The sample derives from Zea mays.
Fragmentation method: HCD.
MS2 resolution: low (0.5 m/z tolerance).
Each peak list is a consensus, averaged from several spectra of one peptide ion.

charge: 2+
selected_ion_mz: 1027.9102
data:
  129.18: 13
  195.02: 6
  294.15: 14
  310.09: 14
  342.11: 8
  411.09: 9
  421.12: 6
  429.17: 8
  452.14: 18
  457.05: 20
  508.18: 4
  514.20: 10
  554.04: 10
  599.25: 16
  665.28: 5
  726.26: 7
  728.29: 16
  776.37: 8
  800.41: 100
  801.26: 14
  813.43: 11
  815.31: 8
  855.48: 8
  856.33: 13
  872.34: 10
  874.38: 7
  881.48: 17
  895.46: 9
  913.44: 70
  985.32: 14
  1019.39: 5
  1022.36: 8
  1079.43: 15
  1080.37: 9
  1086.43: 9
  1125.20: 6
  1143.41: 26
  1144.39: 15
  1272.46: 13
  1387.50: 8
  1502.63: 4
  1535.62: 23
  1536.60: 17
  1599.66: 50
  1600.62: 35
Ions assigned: 294.15 = y2, 310.09 = b3-17, 452.14 = y4, 599.25 = y5, 728.29 = y6, 800.41 = y14^2, 856.33 = y7, 913.44 = y16^2, 985.32 = y8, 1086.43 = y9, 1143.41 = y10, 1144.39 = y10 iso1, 1272.46 = y11, 1387.50 = y12, 1502.63 = y13, 1599.66 = y14, 1600.62 = y14 iso1
Plausible peptides: {"DNPEPDDEGTEQEM(+15.99)GTFK": 0.99}
Modifications: oxidation on M14; Chemical formula: C83H123N21O38S; Calculated monoisotopic mass: 2053.8059 Da